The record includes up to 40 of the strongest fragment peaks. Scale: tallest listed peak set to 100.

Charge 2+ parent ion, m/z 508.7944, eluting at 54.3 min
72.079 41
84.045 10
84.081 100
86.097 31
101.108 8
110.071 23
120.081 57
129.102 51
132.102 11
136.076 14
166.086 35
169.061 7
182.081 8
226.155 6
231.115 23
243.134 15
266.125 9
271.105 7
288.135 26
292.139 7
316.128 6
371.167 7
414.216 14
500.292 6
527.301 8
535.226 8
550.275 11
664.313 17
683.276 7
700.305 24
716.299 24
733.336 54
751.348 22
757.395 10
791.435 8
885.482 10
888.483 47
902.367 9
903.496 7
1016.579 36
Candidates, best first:
1. KPGMKLTEL (0.98)
Intensity explained: 36%
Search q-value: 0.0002
Organism: Homo sapiens
Order taken from the database: G3-M4, K5-E8
What each peak is:
- 84.081: imm K-NH3
- 888.483: y8
- 1016.579: precursor
- 86.097: imm L/I
- 243.134: y2-H2O
- 414.216: b4
- 132.102: y1
- 84.045: imm E-H2O
- 885.482: b8
- 101.108: a1
- 791.435: y7
- 226.155: b2

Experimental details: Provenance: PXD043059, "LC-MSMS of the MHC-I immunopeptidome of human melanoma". The sample comes from Homo sapiens. Experimental condition: extract: MHC class I immunoprecipitated peptides. Which protease was used? None; the peptides were measured undigested. Data were collected on orbitrap.